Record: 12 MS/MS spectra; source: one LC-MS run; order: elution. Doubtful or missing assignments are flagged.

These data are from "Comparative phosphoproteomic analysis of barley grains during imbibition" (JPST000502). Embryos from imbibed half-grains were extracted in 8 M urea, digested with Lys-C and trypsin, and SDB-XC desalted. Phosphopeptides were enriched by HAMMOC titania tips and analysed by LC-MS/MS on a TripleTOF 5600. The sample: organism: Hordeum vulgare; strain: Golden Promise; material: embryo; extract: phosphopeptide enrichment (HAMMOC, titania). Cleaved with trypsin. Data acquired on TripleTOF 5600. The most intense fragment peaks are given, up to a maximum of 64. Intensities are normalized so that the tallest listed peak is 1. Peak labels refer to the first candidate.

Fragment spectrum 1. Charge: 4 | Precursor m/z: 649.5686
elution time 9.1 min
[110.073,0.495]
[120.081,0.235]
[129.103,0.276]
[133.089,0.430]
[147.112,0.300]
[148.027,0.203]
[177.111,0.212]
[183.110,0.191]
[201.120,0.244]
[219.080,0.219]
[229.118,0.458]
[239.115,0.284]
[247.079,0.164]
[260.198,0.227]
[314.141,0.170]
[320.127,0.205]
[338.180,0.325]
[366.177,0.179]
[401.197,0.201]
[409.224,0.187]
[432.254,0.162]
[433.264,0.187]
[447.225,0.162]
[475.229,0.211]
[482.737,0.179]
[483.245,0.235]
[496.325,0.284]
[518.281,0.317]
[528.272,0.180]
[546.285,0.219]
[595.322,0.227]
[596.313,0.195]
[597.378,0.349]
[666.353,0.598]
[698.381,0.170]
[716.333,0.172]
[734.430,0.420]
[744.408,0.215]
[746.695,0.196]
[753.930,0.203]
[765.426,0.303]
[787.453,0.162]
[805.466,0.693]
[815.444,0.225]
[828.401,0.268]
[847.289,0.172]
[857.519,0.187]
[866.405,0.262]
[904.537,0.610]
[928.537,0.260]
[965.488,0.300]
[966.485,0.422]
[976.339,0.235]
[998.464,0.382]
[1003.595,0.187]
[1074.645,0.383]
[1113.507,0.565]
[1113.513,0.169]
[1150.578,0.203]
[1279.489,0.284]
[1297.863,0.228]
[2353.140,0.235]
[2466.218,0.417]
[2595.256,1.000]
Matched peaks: 110.073 (imm(H)), 120.081 (imm(F)), 129.103 (y1-18), 147.112 (y1), 201.120 (a2), 229.118 (b2), 260.198 (y2), 320.127 (DGF internal), 338.180 (THV internal), 366.177 (HID internal), 496.325 (y4), 597.378 (y5), 734.430 (y6), 753.930 (y14^2+), 787.453 (y7-18), 805.466 (y7), 904.537 (y8), 976.339 (b6), 1003.595 (y9), 1074.645 (y10), 2595.256 (p)
Suggested sequence: IDMAC[+305.0682]HIDGFIAVVAHTHVIK, probability 85%; anything else, probability 15%
Neutral mass: 2594.245 Da

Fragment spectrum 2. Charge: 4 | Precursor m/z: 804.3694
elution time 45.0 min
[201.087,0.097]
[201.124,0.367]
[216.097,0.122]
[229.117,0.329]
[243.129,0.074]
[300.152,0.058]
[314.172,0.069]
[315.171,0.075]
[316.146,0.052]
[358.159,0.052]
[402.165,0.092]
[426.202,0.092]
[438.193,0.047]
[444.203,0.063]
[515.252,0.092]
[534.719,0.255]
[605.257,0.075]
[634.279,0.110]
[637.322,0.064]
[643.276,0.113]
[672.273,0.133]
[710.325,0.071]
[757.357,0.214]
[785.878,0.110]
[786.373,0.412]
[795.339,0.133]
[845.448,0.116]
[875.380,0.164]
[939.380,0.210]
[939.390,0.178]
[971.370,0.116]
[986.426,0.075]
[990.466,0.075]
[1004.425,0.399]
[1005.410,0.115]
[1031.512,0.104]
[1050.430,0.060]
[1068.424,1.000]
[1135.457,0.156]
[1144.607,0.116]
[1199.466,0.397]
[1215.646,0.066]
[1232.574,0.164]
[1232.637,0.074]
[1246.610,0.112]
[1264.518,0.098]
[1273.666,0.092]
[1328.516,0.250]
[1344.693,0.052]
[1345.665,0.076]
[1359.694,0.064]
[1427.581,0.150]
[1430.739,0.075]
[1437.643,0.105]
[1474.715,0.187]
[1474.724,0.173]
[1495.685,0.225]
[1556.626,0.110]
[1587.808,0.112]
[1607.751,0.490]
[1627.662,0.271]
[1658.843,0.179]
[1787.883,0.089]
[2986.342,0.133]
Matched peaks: 201.087 (AE internal), 201.124 (a2), 216.097 (SQ internal), 229.117 (b2), 314.172 (ELA internal), 316.146 (b3), 358.159 (EVE internal), 402.165 (SQAD internal), 426.202 (b4-18), 444.203 (b4), 515.252 (b5), 534.719 (y7^2+), 785.878 (b14-17^2+), 971.370 (y6), 990.466 (b9), 1004.425 (y7-64), 1068.424 (y7), 1199.466 (y8), 1232.574 (b11), 1264.518 (y9-64), 1328.516 (y9), 1345.665 (b12), 1427.581 (y10), 1474.715 (b13), 1556.626 (y11), 1587.808 (b14), 1627.662 (y12), 1658.843 (b15), 1787.883 (b16), 2986.342 (y24)
Suggested sequence: DLSQADFGRLELELAEVEMPGLM[+15.9949]AC[+305.0682]R, probability 65%; DLSQADFGRLEIELAEVEMPGLM[+15.9949]AC[+305.0682]R, probability 20%; anything else, probability 15%
The sequence fits with Ile and with Leu.
Neutral mass: 3213.448 Da

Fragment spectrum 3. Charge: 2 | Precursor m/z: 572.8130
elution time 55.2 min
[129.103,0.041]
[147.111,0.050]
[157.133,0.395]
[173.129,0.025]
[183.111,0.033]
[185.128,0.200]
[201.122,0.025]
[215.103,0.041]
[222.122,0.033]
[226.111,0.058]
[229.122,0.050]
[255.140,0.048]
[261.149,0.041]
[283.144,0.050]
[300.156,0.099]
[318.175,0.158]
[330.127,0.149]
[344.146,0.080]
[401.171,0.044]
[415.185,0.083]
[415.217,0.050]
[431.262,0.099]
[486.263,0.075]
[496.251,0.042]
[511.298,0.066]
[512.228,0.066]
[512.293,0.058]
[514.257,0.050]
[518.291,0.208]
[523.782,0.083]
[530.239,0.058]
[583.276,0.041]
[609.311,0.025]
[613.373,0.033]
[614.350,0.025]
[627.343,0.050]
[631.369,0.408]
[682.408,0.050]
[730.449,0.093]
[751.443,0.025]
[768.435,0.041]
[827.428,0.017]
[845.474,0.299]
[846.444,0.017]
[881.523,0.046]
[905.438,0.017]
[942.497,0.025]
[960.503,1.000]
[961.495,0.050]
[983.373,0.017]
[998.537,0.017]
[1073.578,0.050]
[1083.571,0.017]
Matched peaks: 129.103 (y1-18), 147.111 (y1), 157.133 (a2), 173.129 (LS-28 internal), 185.128 (b2), 201.122 (LS internal), 215.103 (DV internal), 300.156 (b3), 318.175 (y3), 344.146 (LDD internal), 415.185 (b4), 415.217 (DVLS internal), 431.262 (y4), 514.257 (b5), 518.291 (y5), 613.373 (y6-18), 614.350 (y6-17), 627.343 (b6), 631.369 (y6), 730.449 (y7), 845.474 (y8), 942.497 (y9-18), 960.503 (y9), 1073.578 (y10)
Suggested sequence: ALDDVLSLGNK, probability 99%
Neutral mass: 1143.611 Da

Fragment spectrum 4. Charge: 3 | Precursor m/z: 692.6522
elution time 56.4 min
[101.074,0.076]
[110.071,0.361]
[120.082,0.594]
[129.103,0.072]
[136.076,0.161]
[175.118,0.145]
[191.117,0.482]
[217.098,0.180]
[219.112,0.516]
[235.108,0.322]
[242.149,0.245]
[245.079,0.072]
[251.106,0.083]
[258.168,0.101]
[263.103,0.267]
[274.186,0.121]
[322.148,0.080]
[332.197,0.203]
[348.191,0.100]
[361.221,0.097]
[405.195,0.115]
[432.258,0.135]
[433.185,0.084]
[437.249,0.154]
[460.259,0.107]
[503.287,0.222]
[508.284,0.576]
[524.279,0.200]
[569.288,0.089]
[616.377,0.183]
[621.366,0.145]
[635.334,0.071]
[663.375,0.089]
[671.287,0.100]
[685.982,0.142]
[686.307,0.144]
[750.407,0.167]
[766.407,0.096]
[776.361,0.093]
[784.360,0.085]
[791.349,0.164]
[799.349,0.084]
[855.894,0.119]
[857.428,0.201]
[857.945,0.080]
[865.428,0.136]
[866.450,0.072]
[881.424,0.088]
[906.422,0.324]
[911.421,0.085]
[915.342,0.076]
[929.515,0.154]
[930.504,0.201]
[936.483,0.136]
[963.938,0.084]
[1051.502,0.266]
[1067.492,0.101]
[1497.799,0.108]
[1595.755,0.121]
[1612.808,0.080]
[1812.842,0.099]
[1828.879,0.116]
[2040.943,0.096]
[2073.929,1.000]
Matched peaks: 110.071 (imm(H)), 120.082 (imm(F)), 136.076 (imm(Y)), 175.118 (y1), 191.117 (a2), 219.112 (b2), 274.186 (y2), 332.197 (b3), 348.191 (IAY internal), 432.258 (a4), 437.249 (y3), 460.259 (b4), 508.284 (y4), 621.366 (y5), 686.307 (p-18^3+), 750.407 (y6), 799.349 (y13-18^2+), 865.428 (y7), 936.483 (y8), 1051.502 (y9)
Suggested sequence: AFLQPS[+79.9663]HYDADEIAYVR with an M+1 precursor, probability 90%; AFLQPSHY[+79.9663]DADEIAYVR with an M+1 precursor, probability 10%
Positional isomers that this scan does not fully resolve.
Neutral mass: 2074.935 Da (M+1 peak)

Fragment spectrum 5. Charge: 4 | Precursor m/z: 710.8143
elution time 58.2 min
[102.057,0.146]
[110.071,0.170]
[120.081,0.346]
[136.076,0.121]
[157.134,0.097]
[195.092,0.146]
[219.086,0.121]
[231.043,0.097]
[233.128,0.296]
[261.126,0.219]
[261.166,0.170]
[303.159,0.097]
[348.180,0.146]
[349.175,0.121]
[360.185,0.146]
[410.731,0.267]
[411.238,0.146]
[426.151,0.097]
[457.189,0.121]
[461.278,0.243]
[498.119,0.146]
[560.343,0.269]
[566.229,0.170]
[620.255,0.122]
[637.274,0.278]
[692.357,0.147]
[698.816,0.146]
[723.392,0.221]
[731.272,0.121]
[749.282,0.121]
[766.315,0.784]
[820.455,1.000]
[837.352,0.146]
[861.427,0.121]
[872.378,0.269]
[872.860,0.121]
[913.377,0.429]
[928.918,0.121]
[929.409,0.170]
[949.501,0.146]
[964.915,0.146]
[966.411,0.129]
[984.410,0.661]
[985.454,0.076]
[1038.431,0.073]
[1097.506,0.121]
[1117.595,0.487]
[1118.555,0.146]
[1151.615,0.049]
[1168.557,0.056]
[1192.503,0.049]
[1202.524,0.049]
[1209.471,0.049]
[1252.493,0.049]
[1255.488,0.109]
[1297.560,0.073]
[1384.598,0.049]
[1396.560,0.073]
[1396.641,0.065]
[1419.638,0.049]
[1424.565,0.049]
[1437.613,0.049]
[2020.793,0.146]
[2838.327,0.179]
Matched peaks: 102.057 (imm(E)), 110.071 (imm(H)), 120.081 (imm(F)), 136.076 (imm(Y)), 233.128 (PY-28 internal), 261.126 (PY internal), 410.731 (y8^2+), 457.189 (b8^2+), 461.278 (y5), 560.343 (y6), 566.229 (b5), 637.274 (b6), 723.392 (y7), 749.282 (b7-17), 766.315 (b7), 820.455 (y8), 872.378 (y14^2+), 913.377 (b8), 928.918 (y15^2+), 949.501 (y9), 966.411 (b9-18), 984.410 (b9), 1097.506 (b10), 1117.595 (y11), 1168.557 (b11), 1297.560 (b12-18), 2020.793 (b16)
Suggested sequence: GHQENAEFALAM[+15.9949]C[+305.0682]PAEPYVLSGGK, probability 90%
Neutral mass: 2839.228 Da

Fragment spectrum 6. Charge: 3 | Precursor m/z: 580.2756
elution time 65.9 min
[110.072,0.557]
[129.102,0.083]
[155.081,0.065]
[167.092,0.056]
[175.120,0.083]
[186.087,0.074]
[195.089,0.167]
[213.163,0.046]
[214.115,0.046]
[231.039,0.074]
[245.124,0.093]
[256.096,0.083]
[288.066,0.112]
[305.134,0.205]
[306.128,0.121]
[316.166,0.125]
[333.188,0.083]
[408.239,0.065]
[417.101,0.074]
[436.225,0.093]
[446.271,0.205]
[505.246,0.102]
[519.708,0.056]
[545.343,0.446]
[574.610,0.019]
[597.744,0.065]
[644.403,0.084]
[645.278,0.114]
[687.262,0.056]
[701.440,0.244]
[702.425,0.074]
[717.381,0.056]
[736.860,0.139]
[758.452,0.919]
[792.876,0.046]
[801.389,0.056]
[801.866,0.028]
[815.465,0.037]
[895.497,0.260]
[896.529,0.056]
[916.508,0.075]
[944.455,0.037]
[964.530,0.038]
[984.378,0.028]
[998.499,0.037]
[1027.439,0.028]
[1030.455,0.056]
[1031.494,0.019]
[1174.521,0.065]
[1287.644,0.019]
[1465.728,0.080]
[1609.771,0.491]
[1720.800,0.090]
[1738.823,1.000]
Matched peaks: 110.072 (imm(H)), 167.092 (a2), 175.120 (y1), 186.087 (GQ internal), 195.089 (b2), 245.124 (y2-17), 305.134 (b3-18), 316.166 (y3-17), 333.188 (y3), 408.239 (a4), 436.225 (b4), 446.271 (y4), 519.708 (b7^2+), 545.343 (y5), 574.610 (p-17^3+), 597.744 (b9^2+), 644.403 (y6), 701.440 (y7), 758.452 (y8), 792.876 (y13-17^2+), 801.389 (y13^2+), 895.497 (y9), 1738.823 (p)
Suggested sequence: HGQIC[+305.0682]HGGVVLASR, probability 90%
Neutral mass: 1737.805 Da

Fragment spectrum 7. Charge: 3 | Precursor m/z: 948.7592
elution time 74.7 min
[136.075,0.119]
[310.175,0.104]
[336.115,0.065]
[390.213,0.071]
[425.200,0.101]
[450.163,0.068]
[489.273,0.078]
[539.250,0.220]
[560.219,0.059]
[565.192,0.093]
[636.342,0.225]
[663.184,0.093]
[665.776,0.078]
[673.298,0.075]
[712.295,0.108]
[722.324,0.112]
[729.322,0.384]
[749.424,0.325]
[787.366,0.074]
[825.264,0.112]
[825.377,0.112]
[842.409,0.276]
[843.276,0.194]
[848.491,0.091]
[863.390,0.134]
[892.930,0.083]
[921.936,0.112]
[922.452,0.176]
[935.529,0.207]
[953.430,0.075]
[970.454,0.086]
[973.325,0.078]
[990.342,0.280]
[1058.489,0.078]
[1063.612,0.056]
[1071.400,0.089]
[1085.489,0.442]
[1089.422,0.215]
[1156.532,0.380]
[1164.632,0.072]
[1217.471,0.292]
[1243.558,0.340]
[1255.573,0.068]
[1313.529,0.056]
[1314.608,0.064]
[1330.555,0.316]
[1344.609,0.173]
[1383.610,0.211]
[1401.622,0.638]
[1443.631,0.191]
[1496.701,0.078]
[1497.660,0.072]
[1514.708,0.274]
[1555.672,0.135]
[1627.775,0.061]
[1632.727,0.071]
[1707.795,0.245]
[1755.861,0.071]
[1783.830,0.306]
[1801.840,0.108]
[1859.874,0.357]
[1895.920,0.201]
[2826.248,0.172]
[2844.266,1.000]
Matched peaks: 136.075 (imm(Y)), 310.175 (y2), 336.115 (b3), 425.200 (y3), 450.163 (b4), 539.250 (y4), 565.192 (b5), 663.184 (b6-17), 712.295 (y5-17), 729.322 (y5), 825.264 (b7-18), 825.377 (y6-17), 842.409 (y6), 843.276 (b7), 953.430 (y7-17), 970.454 (y7), 973.325 (b8-17), 990.342 (b8), 1071.400 (b9-18), 1085.489 (y8), 1089.422 (b9), 1156.532 (y9), 1217.471 (b10), 1243.558 (y10), 1313.529 (b11-17), 1330.555 (b11), 1344.609 (y11), 1383.610 (y12-18), 1401.622 (y12), 1443.631 (b12), 1496.701 (y13-18), 1497.660 (y13-17), 1514.708 (y13), 1627.775 (y14), 1755.861 (y15), 2844.266 (p)
Suggested sequence: DGYNDDYFVQILGTSADQLW[+3.9949]NDYK, probability 90%
Neutral mass: 2843.256 Da

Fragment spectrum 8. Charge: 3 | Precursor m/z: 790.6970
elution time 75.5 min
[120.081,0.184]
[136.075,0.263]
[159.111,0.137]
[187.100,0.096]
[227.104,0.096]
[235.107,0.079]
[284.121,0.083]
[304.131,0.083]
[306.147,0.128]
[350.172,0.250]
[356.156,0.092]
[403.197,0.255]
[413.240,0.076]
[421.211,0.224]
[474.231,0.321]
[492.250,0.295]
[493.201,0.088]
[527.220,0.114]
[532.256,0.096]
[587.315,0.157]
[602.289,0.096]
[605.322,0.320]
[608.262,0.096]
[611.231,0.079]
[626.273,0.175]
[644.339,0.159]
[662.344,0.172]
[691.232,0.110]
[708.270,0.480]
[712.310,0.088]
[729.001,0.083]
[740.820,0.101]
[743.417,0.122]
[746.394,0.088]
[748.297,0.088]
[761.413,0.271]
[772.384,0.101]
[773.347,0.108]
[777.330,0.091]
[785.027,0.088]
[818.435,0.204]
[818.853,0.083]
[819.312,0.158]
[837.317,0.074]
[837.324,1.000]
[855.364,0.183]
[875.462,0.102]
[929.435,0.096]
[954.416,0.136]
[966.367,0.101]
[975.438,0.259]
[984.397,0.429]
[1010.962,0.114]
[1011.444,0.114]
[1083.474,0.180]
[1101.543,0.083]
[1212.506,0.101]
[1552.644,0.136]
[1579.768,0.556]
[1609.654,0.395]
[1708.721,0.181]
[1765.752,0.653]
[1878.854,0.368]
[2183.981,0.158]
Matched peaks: 120.081 (imm(F)), 136.075 (imm(Y)), 159.111 (a2), 227.104 (PE internal), 235.107 (YA internal), 306.147 (YAA internal), 350.172 (b3), 403.197 (b4-18), 421.211 (b4), 474.231 (b5-18), 492.250 (b5), 587.315 (b6-18), 605.322 (b6), 644.339 (b7-18), 662.344 (b7), 743.417 (b8-18), 761.413 (b8), 785.027 (p-17^3+), 818.435 (b9), 837.324 (y5), 875.462 (b10), 975.438 (y17^2+), 984.397 (y6), 1010.962 (y18^2+), 1083.474 (y7), 1212.506 (y8), 1552.644 (y12), 1609.654 (y13), 1708.721 (y14), 1765.752 (y15), 1878.854 (y16), 2183.981 (y19)
Suggested sequence: SVYAALGVGGGPEEVFPGC[+305.0682]QK, probability 85%; anything else, probability 15%
Neutral mass: 2369.069 Da

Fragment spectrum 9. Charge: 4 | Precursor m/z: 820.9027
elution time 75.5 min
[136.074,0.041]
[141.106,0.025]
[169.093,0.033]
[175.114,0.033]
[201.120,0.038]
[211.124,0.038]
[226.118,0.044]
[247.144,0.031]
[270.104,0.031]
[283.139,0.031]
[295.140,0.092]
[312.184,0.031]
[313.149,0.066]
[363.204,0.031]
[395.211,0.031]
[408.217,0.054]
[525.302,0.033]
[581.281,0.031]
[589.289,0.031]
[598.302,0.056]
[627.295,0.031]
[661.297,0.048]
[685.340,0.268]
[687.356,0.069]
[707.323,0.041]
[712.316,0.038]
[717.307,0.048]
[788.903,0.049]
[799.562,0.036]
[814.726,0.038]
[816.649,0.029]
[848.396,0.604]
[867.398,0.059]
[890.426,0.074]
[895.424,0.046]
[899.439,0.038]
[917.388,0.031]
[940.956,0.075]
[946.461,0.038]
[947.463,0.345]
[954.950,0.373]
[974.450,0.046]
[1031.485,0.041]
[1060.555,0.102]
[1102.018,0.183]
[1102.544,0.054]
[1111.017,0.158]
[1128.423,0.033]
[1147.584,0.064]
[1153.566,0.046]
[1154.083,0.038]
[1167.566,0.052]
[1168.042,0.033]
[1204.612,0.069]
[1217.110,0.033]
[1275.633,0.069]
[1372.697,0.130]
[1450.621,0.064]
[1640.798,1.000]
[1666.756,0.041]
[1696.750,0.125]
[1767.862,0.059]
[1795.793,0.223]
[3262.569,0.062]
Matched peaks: 136.074 (imm(Y)), 226.118 (PAG internal), 247.144 (VF internal), 312.184 (y2), 313.149 (PAGS internal), 395.211 (y3-18), 525.302 (PAGSIV internal), 581.281 (y5-17), 598.302 (y5), 685.340 (y6), 717.307 (b10-17^2+), 816.649 (p-17^4+), 848.396 (y7), 947.463 (y8), 954.950 (b14^2+), 1060.555 (y9), 1102.018 (b18-18^2+), 1111.017 (b18^2+), 1147.584 (y10), 1167.566 (b19^2+), 1204.612 (y11), 1217.110 (b20^2+), 1275.633 (y12), 1372.697 (y13), 1450.621 (b10), 1640.798 (p^2+), 1696.750 (b12), 1795.793 (b13)
Suggested sequence: RESLC[+305.0682]VREGDVFVIPAGSIVYSANTHR, probability 70%; anything else, probability 30%
Neutral mass: 3279.582 Da

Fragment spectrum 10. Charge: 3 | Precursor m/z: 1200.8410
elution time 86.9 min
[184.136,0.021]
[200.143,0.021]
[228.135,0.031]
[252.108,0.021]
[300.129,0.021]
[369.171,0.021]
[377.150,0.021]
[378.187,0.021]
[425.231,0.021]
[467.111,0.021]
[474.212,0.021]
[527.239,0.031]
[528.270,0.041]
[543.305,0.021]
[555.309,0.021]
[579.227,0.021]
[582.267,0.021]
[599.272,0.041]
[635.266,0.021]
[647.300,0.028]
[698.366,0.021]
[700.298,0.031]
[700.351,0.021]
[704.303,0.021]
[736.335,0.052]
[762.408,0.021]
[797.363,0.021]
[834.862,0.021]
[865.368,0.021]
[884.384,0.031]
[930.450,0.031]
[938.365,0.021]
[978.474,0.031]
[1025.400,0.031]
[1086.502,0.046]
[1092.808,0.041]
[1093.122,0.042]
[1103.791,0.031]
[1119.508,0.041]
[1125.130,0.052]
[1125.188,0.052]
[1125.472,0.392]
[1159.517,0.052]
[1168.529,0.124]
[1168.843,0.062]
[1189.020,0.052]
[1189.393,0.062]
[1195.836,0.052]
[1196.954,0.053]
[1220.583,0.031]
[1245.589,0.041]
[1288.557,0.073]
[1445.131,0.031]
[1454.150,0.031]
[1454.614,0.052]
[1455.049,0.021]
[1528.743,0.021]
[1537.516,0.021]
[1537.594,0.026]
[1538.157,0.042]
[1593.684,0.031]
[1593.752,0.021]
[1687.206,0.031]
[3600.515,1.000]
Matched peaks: 228.135 (b2), 527.239 (b5), 582.267 (y5-17), 736.335 (y6), 797.363 (y13^2+), 978.474 (y8), 1025.400 (b9), 1086.502 (y18-17^2+), 1125.130 (y29^3+), 1220.583 (y10), 1288.557 (y22^2+), 1445.131 (y25-18^2+), 1454.150 (y25^2+), 1593.684 (y13), 1687.206 (y29^2+), 3600.515 (p)
Suggested sequence: NLPSDS[+79.9663]PSFSGDQSTFM[+15.9949]LDEELELEHAEHSR, probability 75%; NLPSDSPS[+79.9663]FSGDQSTFM[+15.9949]LDEELELEHAEHSR, probability 10%; anything else, probability 15%
Positional isomers that this scan does not fully resolve.
Neutral mass: 3599.501 Da

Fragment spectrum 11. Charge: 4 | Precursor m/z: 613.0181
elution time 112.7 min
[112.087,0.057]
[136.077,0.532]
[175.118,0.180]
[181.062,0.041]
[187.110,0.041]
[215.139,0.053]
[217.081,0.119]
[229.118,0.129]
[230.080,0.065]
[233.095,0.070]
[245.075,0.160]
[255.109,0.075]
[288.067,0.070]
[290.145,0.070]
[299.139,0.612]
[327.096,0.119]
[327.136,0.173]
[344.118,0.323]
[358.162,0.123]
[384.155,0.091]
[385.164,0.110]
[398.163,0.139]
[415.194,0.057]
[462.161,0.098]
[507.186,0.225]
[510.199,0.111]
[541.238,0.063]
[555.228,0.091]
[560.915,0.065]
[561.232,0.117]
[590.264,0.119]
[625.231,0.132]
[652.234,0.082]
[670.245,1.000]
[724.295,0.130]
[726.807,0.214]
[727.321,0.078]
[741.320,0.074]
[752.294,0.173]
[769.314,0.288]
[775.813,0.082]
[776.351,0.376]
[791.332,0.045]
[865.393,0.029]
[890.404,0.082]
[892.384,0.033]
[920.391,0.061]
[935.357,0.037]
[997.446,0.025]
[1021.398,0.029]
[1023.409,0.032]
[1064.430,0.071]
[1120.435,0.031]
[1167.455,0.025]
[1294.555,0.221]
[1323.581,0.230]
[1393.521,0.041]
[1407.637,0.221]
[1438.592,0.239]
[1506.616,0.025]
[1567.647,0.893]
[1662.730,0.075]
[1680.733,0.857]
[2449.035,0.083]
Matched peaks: 112.087 (imm(R-17)), 136.077 (imm(Y)), 175.118 (y1), 217.081 (DE-28 internal), 229.118 (ID internal), 245.075 (DE internal), 290.145 (y2), 299.139 (a2), 327.136 (b2), 344.118 (GGND internal), 358.162 (IDE internal), 384.155 (b3), 560.915 (y11^3+), 652.234 (b6-18), 670.245 (b6), 726.807 (y9^2+), 741.320 (a7), 752.294 (b7-17), 769.314 (b7), 775.813 (y10-17^2+), 890.404 (y12^2+), 1064.430 (y6-17), 1323.581 (y8), 1567.647 (y10), 1662.730 (y11-18), 1680.733 (y11), 2449.035 (p)
Suggested sequence: YYGGNDVIDEIENLC[+305.0682]RDR, probability 85%; anything else, probability 15%
Neutral mass: 2448.043 Da

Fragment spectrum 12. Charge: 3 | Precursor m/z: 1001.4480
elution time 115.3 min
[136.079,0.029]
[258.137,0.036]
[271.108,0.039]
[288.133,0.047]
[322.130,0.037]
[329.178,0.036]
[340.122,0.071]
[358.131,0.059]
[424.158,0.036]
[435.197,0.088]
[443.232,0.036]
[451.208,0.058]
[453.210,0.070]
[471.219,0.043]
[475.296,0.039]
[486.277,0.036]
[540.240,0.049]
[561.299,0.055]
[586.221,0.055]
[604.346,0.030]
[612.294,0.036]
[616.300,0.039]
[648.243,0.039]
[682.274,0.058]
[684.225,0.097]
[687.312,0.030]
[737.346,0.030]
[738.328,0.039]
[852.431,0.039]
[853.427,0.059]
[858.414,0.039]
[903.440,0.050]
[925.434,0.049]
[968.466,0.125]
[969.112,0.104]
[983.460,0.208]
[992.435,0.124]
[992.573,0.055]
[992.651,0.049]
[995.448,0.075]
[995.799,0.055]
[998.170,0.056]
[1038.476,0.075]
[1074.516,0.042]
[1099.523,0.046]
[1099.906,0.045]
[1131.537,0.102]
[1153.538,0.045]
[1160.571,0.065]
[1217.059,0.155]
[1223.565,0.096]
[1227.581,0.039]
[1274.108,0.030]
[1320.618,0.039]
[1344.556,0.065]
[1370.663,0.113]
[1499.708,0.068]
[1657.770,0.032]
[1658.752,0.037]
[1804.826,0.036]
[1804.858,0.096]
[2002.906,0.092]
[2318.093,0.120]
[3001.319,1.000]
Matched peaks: 271.108 (b4-98), 358.131 (b5-98), 471.219 (b6-98), 475.296 (y4), 612.294 (y11^2+), 684.225 (b7), 852.431 (y7), 853.427 (y7 isotope), 968.466 (p-98^3+), 995.448 (p-17^3+), 1099.523 (b14-98), 1217.059 (y24^2+), 1344.556 (b15), 1370.663 (y12), 1499.708 (y13), 1657.770 (y15), 1804.826 (y16), 2318.093 (y23), 3001.319 (p)
Suggested sequence: S[+79.9663]GSGSLDGGGAASLFGTEFANGEFTEAEKK with an M+1 precursor, probability 55%; SGS[+79.9663]GSLDGGGAASLFGTEFANGEFTEAEKK with an M+1 precursor, probability 20%; SGSGS[+79.9663]LDGGGAASLFGTEFANGEFTEAEKK with an M+1 precursor, probability 15%
Positional isomers that this scan does not fully resolve.
Neutral mass: 3001.322 Da (M+1 peak)